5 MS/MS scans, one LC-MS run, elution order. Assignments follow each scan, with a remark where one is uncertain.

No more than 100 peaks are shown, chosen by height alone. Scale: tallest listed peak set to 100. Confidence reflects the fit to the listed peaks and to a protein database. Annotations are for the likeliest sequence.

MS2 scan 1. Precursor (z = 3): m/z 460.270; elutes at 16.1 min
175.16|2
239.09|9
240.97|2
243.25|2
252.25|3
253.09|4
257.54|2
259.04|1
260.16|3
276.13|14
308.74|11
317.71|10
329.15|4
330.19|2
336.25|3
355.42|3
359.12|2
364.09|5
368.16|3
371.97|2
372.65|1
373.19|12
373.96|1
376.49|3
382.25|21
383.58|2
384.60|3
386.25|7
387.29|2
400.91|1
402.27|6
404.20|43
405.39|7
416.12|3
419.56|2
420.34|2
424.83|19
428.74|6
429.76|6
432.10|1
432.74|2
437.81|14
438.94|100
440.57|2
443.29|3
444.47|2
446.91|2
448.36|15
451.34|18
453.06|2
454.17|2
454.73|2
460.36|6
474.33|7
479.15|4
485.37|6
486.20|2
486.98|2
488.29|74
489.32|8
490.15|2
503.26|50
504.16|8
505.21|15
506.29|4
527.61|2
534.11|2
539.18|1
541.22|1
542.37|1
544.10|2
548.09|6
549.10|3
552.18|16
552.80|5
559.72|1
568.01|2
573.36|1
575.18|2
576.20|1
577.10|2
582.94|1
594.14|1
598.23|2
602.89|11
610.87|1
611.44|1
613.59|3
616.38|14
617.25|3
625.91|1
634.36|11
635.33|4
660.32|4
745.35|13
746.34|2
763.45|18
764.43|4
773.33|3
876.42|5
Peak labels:
438.94,b5++
488.29,b6++
503.26,y4
404.20,y3
382.25,b4++
763.45,b4
552.18,b7++
505.21,b2
437.81,y7++
616.38,y5
276.13,y2
745.35,y6 or b4-H2O
373.19,y6++ or b4-H2O++
602.89,b8++
634.36,b3
308.74,y5++
317.71,b3++
504.16,y4 13C
405.39,y3 13C
876.42,b5
506.29,b2 13C
635.33,b3 13C
764.43,b4 13C
617.25,y5 13C
252.25,y4++
175.16,y1
Interpretation: K(tmt)FEELVQTR, likely, 80% / (tmt)-KFEELVQTR, unlikely, 15%
Protein match: Chaperone protein DnaK (dnaK, P0A6Z0); Position in protein: 528-536

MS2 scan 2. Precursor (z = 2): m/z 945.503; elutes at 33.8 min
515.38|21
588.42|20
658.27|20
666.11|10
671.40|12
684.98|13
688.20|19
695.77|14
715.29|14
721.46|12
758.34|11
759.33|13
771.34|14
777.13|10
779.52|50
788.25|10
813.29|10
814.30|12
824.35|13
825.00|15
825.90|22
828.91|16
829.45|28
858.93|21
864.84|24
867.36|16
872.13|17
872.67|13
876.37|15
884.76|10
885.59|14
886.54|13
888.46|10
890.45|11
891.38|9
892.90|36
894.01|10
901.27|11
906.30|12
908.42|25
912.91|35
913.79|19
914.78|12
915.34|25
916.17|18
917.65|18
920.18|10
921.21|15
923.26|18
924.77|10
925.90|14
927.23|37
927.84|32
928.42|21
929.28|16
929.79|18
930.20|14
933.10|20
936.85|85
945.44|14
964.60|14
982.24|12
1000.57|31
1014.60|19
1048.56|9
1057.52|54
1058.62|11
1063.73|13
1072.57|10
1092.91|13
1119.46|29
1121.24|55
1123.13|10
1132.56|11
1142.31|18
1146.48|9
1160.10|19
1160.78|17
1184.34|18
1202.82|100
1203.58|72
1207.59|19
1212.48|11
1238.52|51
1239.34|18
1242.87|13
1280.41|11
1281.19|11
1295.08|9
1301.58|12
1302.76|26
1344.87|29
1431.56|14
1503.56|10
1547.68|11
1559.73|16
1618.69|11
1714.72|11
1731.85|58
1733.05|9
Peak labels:
936.85,precursor-H2O++
1302.76,y13
588.42,b3
1014.60,b8
1559.73,y15
876.37,y8
872.67,b6
758.34,b5
1132.56,y11
Interpretation: (tmt)-TQEVANAASQ(deam)VAAFPR, probable, 85%
Molecular formula: C79[13C]4H133N22[15N]O27; Bond coverage: 5 of 15; Protein match: Cytidylate kinase (cmk, P0A6I2); Position in protein: 93-108; Residues whose order the peaks leave open: Q2-E3, V4-A5, S9-R16

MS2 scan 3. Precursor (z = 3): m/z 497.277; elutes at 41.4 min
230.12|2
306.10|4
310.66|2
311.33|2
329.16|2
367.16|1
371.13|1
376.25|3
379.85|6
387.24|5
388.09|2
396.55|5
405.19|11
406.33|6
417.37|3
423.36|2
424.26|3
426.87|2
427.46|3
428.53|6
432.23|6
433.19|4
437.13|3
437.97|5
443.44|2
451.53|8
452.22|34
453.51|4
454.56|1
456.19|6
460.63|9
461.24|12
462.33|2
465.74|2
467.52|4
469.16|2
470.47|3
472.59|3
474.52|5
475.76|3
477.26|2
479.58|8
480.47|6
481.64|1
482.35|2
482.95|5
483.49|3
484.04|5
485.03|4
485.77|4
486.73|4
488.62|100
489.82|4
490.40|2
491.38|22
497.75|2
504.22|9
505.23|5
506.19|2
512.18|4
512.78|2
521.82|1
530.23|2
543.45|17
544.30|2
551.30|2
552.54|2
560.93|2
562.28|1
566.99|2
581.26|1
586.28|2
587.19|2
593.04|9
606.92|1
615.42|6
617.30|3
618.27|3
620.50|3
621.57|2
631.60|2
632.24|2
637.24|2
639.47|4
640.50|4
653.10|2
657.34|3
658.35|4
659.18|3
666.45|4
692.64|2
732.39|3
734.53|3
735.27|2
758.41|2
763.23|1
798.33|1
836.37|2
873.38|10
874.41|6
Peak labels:
491.38,precursor-H2O+++
543.45,b9++
405.19,y3
873.38,b7
504.22,y4
593.04,b10++
874.41,b7 13C
306.10,y2
657.34,b5
617.30,y5
732.39,y6
586.28,b4
Interpretation: (tmt)-LGGEATDIVVMR, likely, 75%

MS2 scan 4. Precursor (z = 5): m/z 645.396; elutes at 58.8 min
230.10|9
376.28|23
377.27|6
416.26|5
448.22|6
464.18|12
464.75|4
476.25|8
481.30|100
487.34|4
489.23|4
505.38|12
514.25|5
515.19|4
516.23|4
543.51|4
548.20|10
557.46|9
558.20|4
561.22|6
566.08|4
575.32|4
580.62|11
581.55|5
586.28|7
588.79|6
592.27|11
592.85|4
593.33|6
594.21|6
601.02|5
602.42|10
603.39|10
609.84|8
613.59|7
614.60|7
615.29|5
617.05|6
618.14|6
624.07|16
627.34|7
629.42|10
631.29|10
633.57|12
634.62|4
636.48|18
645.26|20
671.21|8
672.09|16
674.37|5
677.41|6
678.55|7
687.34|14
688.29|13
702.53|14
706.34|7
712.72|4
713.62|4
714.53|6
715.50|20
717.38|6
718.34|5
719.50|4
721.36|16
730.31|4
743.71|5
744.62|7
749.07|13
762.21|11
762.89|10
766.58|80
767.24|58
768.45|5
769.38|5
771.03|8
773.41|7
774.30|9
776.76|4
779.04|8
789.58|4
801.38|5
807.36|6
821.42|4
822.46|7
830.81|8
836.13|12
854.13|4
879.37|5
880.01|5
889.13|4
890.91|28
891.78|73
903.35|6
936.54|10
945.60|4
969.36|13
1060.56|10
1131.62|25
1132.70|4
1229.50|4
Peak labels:
890.91,b11++
376.28,y1
715.50,y2-H2O
969.36,b13++
774.30,b5
586.28,b3
717.38,b4
377.27,y1 13C
416.26,b1
487.34,a2
Interpretation: (tmt)-WVAMGEEYK(tmt)LDGVK(tmt)PPK(tmt)K(tmt) picked at isotope +2, confident, 99%
Molecular formula: C136[13C]20H251N28[15N]5O36S; Bond coverage: 7 of 17; Protein match: Pyruvate formate-lyase 1-activating enzyme (pflA, P0A9N6); Position in protein: 210-227; Residues whose order the peaks leave open: V2-A3, E6-D11, G12-V13, K14-K17

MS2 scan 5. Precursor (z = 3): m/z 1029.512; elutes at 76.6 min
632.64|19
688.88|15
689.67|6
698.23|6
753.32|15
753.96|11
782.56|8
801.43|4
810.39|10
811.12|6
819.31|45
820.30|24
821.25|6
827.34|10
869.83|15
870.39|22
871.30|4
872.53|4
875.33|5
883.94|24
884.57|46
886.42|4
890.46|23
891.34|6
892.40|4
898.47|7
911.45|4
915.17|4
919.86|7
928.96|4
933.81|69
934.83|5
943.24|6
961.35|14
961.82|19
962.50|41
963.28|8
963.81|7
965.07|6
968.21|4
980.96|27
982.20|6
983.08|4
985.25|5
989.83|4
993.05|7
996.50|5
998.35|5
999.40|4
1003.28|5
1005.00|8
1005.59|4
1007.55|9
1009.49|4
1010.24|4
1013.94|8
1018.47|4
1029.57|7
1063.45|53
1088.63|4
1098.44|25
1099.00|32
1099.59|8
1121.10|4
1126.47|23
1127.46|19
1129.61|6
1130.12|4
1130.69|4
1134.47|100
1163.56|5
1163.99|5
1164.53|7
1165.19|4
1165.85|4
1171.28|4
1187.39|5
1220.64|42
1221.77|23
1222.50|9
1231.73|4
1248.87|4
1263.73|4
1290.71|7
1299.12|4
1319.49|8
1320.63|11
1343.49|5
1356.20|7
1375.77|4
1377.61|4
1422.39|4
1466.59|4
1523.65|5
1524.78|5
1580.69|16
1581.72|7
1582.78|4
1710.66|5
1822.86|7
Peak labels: -
Interpretation: unknown

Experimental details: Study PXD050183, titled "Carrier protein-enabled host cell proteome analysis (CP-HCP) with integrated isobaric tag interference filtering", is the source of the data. This one is from Escherichia coli. Sample conditions: strain: DH5-alpha; material: cell lysate digest; medium: LB broth. The sample was digested using trypsin. Acquisition: CID on Orbitrap Fusion. Fragments were measured at unit resolution, so match them within 0.5 m/z.